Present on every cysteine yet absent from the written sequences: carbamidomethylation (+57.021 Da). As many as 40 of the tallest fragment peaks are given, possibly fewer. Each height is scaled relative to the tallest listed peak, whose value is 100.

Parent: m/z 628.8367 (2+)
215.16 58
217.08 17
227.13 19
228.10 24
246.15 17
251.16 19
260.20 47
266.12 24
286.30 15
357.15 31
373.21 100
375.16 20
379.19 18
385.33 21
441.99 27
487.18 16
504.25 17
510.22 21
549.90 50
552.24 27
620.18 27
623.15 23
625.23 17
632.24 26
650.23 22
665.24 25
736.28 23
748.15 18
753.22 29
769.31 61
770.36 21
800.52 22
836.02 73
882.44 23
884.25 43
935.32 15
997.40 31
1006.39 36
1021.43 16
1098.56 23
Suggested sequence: SASELHQMLLK
Assignment confidence: confident, 99%
Precursor mass error: -0.5 ppm
Explained intensity: 55%
Backbone bonds with an ion: 8 of 10
From protein: Uncharacterized protein YqjN (yqjN, P54551)
Protein positions: 305-315
Taxon: Bacillus subtilis
Ions assigned: b3-H2O+ 228.10, b3+ 246.15, y2+ 260.20, b4-H2O+ 357.15, y3+ 373.21, b4+ 375.16, y6++ 385.33, y4-NH3+ 487.18, y4+ 504.25, y9++ 549.90, b6+ 625.23, y5+ 632.24, b7-NH3+ 736.28, b7+ 753.22, y6+ 769.31, y6+ iso1 770.36, y7+ 882.44, b8+ 884.25, b9+ 997.40, y9+ 1098.56

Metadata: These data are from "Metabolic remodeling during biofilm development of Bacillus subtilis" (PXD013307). Organism(s): Bacillus subtilis subsp. subtilis NCIB 3610 = ATCC 6051 = DSM 10. Experimental condition: strain: NCIB 3610; material: pellicle biofilm cells; time: 28 h. Digested with trypsin. Ion dissociation was performed by HCD. Fragments were measured at unit resolution, so match them within 0.5 m/z.